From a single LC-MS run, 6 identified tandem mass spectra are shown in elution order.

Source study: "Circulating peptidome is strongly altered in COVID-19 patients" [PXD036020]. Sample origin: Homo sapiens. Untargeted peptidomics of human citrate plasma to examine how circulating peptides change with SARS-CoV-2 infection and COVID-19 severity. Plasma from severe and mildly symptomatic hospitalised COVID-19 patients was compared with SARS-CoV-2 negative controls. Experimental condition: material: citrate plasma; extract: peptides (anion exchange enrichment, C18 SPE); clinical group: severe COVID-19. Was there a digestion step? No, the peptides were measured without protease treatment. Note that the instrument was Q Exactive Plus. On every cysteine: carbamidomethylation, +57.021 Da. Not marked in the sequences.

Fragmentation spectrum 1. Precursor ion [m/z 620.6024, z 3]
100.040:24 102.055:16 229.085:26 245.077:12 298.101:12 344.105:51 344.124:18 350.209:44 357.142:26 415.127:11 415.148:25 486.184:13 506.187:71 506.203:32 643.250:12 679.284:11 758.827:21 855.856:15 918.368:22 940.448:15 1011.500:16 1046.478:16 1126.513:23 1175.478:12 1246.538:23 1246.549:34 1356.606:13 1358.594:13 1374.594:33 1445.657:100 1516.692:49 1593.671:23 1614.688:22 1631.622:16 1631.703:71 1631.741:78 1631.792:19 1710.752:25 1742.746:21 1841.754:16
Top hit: [Acetyl]-GEDAAQAEKFQHPGSDM
Confidence: 99%
Next best: none
Error: +3.3 ppm
Explained intensity: 67%
Order not fixed by the main ion series: F10-Q11, P13-D16
Peak labels:
100.040 24 b_1
102.055 16 E immonium
229.085 26 b_2
245.077 12 internal-ED
298.101 12 unassigned
344.105 51 b_3
344.124 18 unassigned
350.209 44 unassigned
357.142 26 internal-PGSD
415.127 11 unassigned
415.148 25 b_4
486.184 13 b_5
506.187 71 y_5
506.203 32 unassigned
643.250 12 y_6
679.284 11 y_12-NH3++
758.827 21 y_14++
855.856 15 b_16++
918.368 22 y_8
940.448 15 unassigned
1011.500 16 unassigned
1046.478 16 y_9
1126.513 23 unassigned
1175.478 12 y_10
1246.538 23 unassigned
1246.549 34 y_11
1356.606 13 y_12-H2O
1358.594 13 unassigned
1374.594 33 y_12
1445.657 100 y_13
1516.692 49 y_14
1593.671 23 unassigned
1614.688 22 y_15-NH3
1631.622 16 unassigned
1631.703 71 y_15
1631.741 78 unassigned
1631.792 19 unassigned
1710.752 25 b_16
1742.746 21 y_16-H2O
1841.754 16 unassigned

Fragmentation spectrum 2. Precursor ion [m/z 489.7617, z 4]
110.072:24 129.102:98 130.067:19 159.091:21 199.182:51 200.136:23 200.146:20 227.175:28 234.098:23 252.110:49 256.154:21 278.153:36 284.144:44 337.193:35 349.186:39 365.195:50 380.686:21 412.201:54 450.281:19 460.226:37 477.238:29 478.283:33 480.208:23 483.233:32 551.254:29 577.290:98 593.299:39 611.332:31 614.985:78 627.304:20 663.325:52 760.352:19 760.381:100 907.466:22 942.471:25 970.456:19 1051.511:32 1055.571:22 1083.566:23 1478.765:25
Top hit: ILGGHLDAKGSFPWQAKM
Confidence: 99%
Next best: none
Error: +4.6 ppm
Explained intensity: 70%
Order not fixed by the main ion series: G3-H5, L6-K9, G10-S11, K17-M18
Peak labels:
110.072 24 H immonium
129.102 98 unassigned
130.067 19 unassigned
159.091 21 W immonium
199.182 51 a_2
200.136 23 internal-AK
200.146 20 unassigned
227.175 28 b_2
234.098 23 unassigned
252.110 49 internal-GGH
256.154 21 unassigned
278.153 36 y_2
284.144 44 internal-PW
337.193 35 unassigned
349.186 39 y_3
365.195 50 internal-LGGH
380.686 21 y_6++
412.201 54 internal-PWQ
450.281 19 a_5
460.226 37 y_4-NH3
477.238 29 y_4
478.283 33 b_5
480.208 23 unassigned
483.233 32 internal-PWQA
551.254 29 unassigned
577.290 98 y_16+++
593.299 39 unassigned
611.332 31 internal-PWQAK
614.985 78 y_17+++
627.304 20 unassigned
663.325 52 y_5
760.352 19 unassigned
760.381 100 y_6
907.466 22 y_7
942.471 25 unassigned
970.456 19 unassigned
1051.511 32 y_9
1055.571 22 unassigned
1083.566 23 unassigned
1478.765 25 y_13

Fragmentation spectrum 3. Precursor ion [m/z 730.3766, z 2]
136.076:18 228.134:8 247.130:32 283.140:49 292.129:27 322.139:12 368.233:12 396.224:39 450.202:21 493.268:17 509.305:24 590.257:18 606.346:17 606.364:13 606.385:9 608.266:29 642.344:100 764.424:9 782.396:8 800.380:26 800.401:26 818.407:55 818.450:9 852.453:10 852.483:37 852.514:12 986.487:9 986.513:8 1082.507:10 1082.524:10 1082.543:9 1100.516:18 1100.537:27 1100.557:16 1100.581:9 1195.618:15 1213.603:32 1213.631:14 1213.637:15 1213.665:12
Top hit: SAYQGTPLPANILD
Confidence: 99%
Next best: none
Error: +2.2 ppm
Explained intensity: 69%
Order not fixed by the main ion series: S1-Y3, G5-T6, P7-L8, P9-A10, L13-D14
Peak labels:
136.076 18 Y immonium
228.134 8 internal-NI
247.130 32 y_2
283.140 49 internal-PAN
292.129 27 internal-YQ
322.139 12 b_3
368.233 12 unassigned
396.224 39 internal-LPAN
450.202 21 b_4
493.268 17 unassigned
509.305 24 internal-PANIL
590.257 18 b_6-H2O
606.346 17 unassigned
606.364 13 internal-PLPANI
606.385 9 unassigned
608.266 29 b_6
642.344 100 y_6
764.424 9 unassigned
782.396 8 unassigned
800.380 26 unassigned
800.401 26 b_8-H2O
818.407 55 b_8
818.450 9 unassigned
852.453 10 unassigned
852.483 37 y_8
852.514 12 unassigned
986.487 9 b_10
986.513 8 unassigned
1082.507 10 unassigned
1082.524 10 b_11-H2O
1082.543 9 unassigned
1100.516 18 unassigned
1100.537 27 b_11
1100.557 16 unassigned
1100.581 9 unassigned
1195.618 15 b_12-H2O
1213.603 32 unassigned
1213.631 14 b_12
1213.637 15 unassigned
1213.665 12 unassigned

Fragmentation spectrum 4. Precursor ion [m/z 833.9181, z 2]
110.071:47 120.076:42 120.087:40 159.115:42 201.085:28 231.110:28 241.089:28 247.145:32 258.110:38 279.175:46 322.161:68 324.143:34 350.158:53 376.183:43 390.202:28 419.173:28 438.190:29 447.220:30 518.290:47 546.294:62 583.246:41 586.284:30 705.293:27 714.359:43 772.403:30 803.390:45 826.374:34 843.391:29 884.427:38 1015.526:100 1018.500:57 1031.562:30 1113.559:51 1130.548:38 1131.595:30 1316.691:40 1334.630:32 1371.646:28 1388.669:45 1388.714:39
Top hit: FVEAVEQNTLQEFL
Confidence: 98%
Next best: none
Error: -2.0 ppm
Explained intensity: 34%
Order not fixed by the main ion series: F1-V2, E6-Q7, N8-T9, Q11-E12, F13-L14
Peak labels:
110.071 47 unassigned
120.076 42 a_1
120.087 40 unassigned
159.115 42 unassigned
201.085 28 unassigned
231.110 28 unassigned
241.089 28 unassigned
247.145 32 b_2
258.110 38 unassigned
279.175 46 y_2
322.161 68 unassigned
324.143 34 unassigned
350.158 53 unassigned
376.183 43 b_3
390.202 28 y_3-H2O
419.173 28 unassigned
438.190 29 unassigned
447.220 30 b_4
518.290 47 unassigned
546.294 62 b_5
583.246 41 unassigned
586.284 30 unassigned
705.293 27 unassigned
714.359 43 unassigned
772.403 30 unassigned
803.390 45 b_7
826.374 34 unassigned
843.391 29 unassigned
884.427 38 unassigned
1015.526 100 unassigned
1018.500 57 b_9
1031.562 30 unassigned
1113.559 51 b_10-H2O
1130.548 38 unassigned
1131.595 30 b_10
1316.691 40 unassigned
1334.630 32 unassigned
1371.646 28 b_12-NH3
1388.669 45 b_12
1388.714 39 unassigned

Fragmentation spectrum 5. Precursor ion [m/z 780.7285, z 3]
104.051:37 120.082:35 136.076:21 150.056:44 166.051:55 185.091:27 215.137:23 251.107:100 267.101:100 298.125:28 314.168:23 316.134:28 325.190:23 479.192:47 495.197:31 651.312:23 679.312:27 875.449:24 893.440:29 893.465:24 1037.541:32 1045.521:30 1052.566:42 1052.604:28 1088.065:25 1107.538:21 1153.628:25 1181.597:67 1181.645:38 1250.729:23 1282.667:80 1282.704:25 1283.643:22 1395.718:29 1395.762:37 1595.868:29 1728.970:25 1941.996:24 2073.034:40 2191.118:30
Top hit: SPMYSIITPNILRLESEETM[Oxidation]
Confidence: 90%
Next best: none
Error: +10.6 ppm
Explained intensity: 39%
Order not fixed by the main ion series: S1-P2, S5-I6, I7-T8, P9-E15, S16-E18
Peak labels:
104.051 37 M immonium
120.082 35 unassigned
136.076 21 Y immonium
150.056 44 unassigned
166.051 55 y_1
185.091 27 b_2
215.137 23 unassigned
251.107 100 unassigned
267.101 100 y_2
298.125 28 b_3-H2O
314.168 23 unassigned
316.134 28 b_3
325.190 23 internal-PNI
479.192 47 b_4
495.197 31 unassigned
651.312 23 a_6
679.312 27 b_6
875.449 24 b_8-H2O
893.440 29 b_8
893.465 24 unassigned
1037.541 32 b_18++
1045.521 30 unassigned
1052.566 42 unassigned
1052.604 28 unassigned
1088.065 25 b_19++
1107.538 21 unassigned
1153.628 25 unassigned
1181.597 67 unassigned
1181.645 38 unassigned
1250.729 23 unassigned
1282.667 80 unassigned
1282.704 25 unassigned
1283.643 22 unassigned
1395.718 29 unassigned
1395.762 37 unassigned
1595.868 29 unassigned
1728.970 25 b_15
1941.996 24 unassigned
2073.034 40 unassigned
2191.118 30 unassigned

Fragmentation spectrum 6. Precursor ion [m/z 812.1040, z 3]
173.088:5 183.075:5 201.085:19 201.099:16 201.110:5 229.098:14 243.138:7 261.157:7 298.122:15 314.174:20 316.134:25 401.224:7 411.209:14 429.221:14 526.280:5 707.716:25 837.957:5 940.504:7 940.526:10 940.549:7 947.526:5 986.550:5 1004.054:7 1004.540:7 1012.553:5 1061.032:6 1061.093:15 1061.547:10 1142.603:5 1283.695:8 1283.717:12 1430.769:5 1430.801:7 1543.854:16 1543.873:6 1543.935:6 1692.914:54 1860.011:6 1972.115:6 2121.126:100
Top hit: EAIPMSIPPEVKFNKPFVFLM
Confidence: 90%
Next best: none
Error: +2.5 ppm
Explained intensity: 69%
Order not fixed by the main ion series: E1-A2, M5-I7, P8-K12, F13-M21
Peak labels:
173.088 5 a_2
183.075 5 b_2-H2O
201.085 19 b_2
201.099 16 unassigned
201.110 5 unassigned
229.098 14 internal-PM
243.138 7 unassigned
261.157 7 internal-FL
298.122 15 internal-PMS-H2O
314.174 20 b_3
316.134 25 internal-PMS
401.224 7 unassigned
411.209 14 b_4
429.221 14 internal-IPMS
526.280 5 unassigned
707.716 25 y_18+++
837.957 5 y_14-H2O++
940.504 7 unassigned
940.526 10 unassigned
940.549 7 unassigned
947.526 5 unassigned
986.550 5 unassigned
1004.054 7 b_18-H2O++
1004.540 7 b_18-NH3++
1012.553 5 y_17++
1061.032 6 unassigned
1061.093 15 y_18++
1061.547 10 unassigned
1142.603 5 y_9
1283.695 8 unassigned
1283.717 12 unassigned
1430.769 5 unassigned
1430.801 7 unassigned
1543.854 16 unassigned
1543.873 6 unassigned
1543.935 6 unassigned
1692.914 54 y_14
1860.011 6 unassigned
1972.115 6 unassigned
2121.126 100 y_18